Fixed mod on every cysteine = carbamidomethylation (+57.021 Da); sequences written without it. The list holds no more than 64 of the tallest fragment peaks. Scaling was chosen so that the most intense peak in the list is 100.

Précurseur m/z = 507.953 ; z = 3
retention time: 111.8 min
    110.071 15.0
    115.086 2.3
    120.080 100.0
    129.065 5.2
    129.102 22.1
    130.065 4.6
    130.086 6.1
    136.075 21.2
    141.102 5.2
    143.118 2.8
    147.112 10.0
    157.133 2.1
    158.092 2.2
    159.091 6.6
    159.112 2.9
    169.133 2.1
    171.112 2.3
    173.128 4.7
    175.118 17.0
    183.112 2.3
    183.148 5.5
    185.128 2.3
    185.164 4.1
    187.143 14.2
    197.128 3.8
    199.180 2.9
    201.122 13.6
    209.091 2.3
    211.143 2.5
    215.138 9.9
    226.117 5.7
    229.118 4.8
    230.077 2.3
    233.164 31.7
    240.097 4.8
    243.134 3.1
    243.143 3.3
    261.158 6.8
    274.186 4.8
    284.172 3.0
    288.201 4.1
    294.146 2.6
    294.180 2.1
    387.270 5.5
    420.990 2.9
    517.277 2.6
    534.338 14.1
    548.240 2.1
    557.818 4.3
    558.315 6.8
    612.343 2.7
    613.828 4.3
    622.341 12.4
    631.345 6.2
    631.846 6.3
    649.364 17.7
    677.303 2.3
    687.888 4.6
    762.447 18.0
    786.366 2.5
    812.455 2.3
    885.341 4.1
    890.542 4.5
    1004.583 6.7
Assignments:
175.118  y1+
274.186  y2+
387.270  y3+
534.338  y4+
649.364  y5+
762.447  y6+
890.542  y7+
1004.583  y8+
631.345  y10++
687.888  y11++
261.158  b2+
158.092  y1-NH3+
557.818  y9-H2O++
558.315  y9-NH3++
622.341  y10-H2O++
233.164  a2+
201.122  internal-LD-CO
215.138  internal-LE-CO
229.118  internal-LD
243.134  internal-LE
243.143  internal-NK
120.080  F immonium
631.846  y10++ isotope
Call: FLEQNKLDFIVR (confidence 99%)
Mods: none
Chemical formula: C71H112N18O19
Theoretical neutral mass: 1520.8351 Da
Intensity explained: 60%
Bonds covered: 10 of 11
Organism: Sparus aurata
Measured neutral mass: 1520.837 Da
Order not fixed by the main ion series: E3-Q4

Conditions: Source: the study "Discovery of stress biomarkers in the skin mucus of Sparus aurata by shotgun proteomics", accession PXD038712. The sample was prepared from Sparus aurata. Conditions of this sample: material: skin mucus; treatment: hypoxia. Enzyme used for proteolysis: trypsin. Instrument | Q Exactive.